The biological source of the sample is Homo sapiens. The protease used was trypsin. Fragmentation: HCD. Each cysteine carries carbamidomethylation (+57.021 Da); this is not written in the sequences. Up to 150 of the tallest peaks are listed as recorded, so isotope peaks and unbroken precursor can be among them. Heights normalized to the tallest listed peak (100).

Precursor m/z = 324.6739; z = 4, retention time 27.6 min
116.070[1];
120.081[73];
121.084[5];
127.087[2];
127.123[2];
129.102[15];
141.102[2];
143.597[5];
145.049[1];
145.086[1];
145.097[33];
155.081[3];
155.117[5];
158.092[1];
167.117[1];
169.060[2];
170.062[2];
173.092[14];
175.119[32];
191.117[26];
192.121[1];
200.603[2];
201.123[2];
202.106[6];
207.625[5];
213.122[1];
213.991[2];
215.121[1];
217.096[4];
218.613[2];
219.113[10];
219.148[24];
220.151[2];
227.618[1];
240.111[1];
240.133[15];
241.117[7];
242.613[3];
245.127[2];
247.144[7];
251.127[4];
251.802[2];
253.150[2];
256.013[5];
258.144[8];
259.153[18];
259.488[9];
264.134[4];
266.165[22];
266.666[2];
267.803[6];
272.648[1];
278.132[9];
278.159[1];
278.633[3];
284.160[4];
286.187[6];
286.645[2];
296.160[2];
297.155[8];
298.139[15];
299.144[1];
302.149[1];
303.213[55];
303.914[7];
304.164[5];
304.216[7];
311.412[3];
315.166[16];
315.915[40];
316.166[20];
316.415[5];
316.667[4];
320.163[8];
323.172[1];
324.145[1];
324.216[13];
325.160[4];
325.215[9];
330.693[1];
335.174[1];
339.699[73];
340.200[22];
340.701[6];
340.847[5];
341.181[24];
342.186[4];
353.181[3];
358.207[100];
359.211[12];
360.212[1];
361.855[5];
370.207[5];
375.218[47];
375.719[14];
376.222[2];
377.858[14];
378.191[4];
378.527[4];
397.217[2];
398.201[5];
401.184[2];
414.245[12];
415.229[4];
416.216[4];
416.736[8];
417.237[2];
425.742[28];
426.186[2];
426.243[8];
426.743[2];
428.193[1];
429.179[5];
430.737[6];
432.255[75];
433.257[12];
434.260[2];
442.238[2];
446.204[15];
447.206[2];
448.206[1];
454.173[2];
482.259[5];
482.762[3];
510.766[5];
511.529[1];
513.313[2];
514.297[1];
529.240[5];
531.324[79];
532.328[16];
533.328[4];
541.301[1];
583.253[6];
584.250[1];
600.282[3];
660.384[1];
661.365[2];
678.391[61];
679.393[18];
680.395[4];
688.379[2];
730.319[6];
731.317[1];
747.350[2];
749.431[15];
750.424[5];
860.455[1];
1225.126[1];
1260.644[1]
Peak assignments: y1 175.119, y2 303.213, y3 432.255, y4 531.324, y4 2+ 266.165, y5 678.391, y5 2+ 339.699, y6 749.431, y6 2+ 375.218, y7 2+ 425.742, b2 258.144, b3 315.166, b4 446.204, y1-NH3 158.092, y2-NH3 286.187, y2-NH3 2+ 143.597, y3-H2O 414.245, y3-NH3 415.229, y3-H2O 2+ 207.625, y4-H2O 513.313, y4-NH3 514.297, y5-H2O 660.384, y5-NH3 661.365, y5-H2O 2+ 330.693, y7-H2O 2+ 416.736, y8-H2O 2+ 482.259, y9-H2O 2+ 510.766, b2-H2O 240.133, b2-NH3 241.117, b3-H2O 297.155, b3-NH3 298.139, b4-H2O 428.193, b4-NH3 429.179, b5-H2O 529.240, b6-H2O 600.282, b7-H2O 747.350, TA-CO internal 145.097, TA-H2O internal 155.081, TA internal 173.092, AF-CO internal 191.117, AF internal 219.113, FV-CO internal 219.148, FV internal 247.144, imm(F) 120.081, imm(F) isotope 121.084, AF-CO internal isotope 192.121, FV-CO internal isotope 220.151, y4 2+ isotope 266.666, b3-NH3 isotope 299.144, y2 isotope 304.216, y5 2+ isotope 340.200, y5 2+ 2nd isotope 340.701, y6 2+ isotope 375.719, y6 2+ 2nd isotope 376.222, y7-H2O 2+ isotope 417.237, y7 2+ isotope 426.243, y7 2+ 2nd isotope 426.743, y3 isotope 433.257, y3 2nd isotope 434.260, b4 isotope 447.206, y8-H2O 2+ isotope 482.762, y4 isotope 532.328, y4 2nd isotope 533.328, y5 isotope 679.393, y5 2nd isotope 680.395
Putative peptide: KEGMTAFVEKR
Certainty: very high, 99%
Explained intensity: 66%; Source protein: Enoyl-CoA hydratase, mitochondrial (ECHS1, P30084); Position in protein: 273-283; Observed mass: 1294.666 Da; Residues whose order the peaks leave open: K1-E2